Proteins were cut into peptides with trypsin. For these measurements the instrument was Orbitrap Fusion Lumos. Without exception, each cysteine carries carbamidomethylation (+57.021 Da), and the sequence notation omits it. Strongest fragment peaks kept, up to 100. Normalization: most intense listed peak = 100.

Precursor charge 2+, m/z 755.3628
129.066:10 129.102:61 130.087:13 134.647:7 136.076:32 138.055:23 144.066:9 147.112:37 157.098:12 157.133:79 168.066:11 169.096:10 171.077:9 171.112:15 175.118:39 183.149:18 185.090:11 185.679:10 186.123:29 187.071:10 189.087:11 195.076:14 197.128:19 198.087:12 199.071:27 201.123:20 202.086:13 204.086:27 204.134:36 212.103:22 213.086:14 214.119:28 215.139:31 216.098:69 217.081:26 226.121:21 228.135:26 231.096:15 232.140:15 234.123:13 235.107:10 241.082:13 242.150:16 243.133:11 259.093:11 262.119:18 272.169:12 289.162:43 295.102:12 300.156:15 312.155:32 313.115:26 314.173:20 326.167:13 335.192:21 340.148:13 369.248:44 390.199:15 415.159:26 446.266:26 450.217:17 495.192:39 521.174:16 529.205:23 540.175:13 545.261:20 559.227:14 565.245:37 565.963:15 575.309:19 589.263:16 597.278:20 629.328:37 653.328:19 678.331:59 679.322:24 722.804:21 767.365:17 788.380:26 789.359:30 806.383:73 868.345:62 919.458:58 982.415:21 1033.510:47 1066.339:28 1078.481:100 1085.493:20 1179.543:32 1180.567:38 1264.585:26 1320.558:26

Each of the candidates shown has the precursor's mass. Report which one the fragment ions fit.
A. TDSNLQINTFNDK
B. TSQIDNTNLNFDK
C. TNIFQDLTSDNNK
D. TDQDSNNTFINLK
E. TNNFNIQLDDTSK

The answer is E. Series b and y, matched ions: 2 for A, 3 for B, 2 for C, 2 for D and 10 for E.

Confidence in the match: 99%
Fragment matches: y1 +K 147.11, y3 +TS 335.19, y4 +D 450.22, y5 +D 565.25, y6 +L 678.33, y7 +Q 806.38, y8 +I 919.46, y9 +N 1033.51, y10 +F 1180.57, b2 +TN 216.10, y1-H2O 129.10, y1-NH3 130.09, y7-H2O 788.38, y7-NH3 789.36, b2-H2O 198.09, b2-NH3 199.07, b3-NH3 313.12